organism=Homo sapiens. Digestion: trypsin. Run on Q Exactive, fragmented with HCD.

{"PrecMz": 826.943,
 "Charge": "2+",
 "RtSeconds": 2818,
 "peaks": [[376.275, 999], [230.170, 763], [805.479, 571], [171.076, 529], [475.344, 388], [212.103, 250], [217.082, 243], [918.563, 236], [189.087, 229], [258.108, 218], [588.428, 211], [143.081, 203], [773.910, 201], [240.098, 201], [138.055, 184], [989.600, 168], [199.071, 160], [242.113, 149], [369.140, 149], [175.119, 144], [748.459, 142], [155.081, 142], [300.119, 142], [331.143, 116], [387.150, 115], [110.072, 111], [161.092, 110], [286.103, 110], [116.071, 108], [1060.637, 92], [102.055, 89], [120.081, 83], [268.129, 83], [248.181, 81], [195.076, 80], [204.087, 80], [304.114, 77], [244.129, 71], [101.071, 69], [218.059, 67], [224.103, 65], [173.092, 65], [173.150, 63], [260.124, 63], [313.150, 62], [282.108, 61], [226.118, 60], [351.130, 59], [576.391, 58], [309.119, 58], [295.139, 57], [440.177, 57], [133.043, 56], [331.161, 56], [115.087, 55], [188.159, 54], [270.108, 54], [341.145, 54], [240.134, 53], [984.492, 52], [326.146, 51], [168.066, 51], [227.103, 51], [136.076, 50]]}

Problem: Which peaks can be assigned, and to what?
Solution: 376.275: y1, 475.344: y2, 588.428: y3, 748.459: y4, 805.479: y5, 918.563: y6, 989.600: y7, 1060.637: y8, 189.087: b2, 171.076: b2-H2O, 258.108: b3-H2O, 387.150: b4-H2O, 161.092: a2, 115.087: int(AA-CO), 143.081: int(AA), 155.081: int(TA-H2O), 173.092: int(TA), 199.071: int(SE-H2O), 217.082: int(SE), 218.059: int(GC(+57.02)), 226.118: int(TAA-H2O), 242.113: int(STA-H2O), 244.129: int(TAA), 260.124: int(STA), 286.103: int(SES-H2O), 304.114: int(SES), 331.143: int(LGC(+57.02)), 331.161: int(STAA), 102.055: immonium E, 133.043: immonium C(cam), 230.170: intact tag

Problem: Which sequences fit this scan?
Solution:
  STSESTAALGC(+57.02)LVK(+229.16) - 99%

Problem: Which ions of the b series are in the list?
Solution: b2.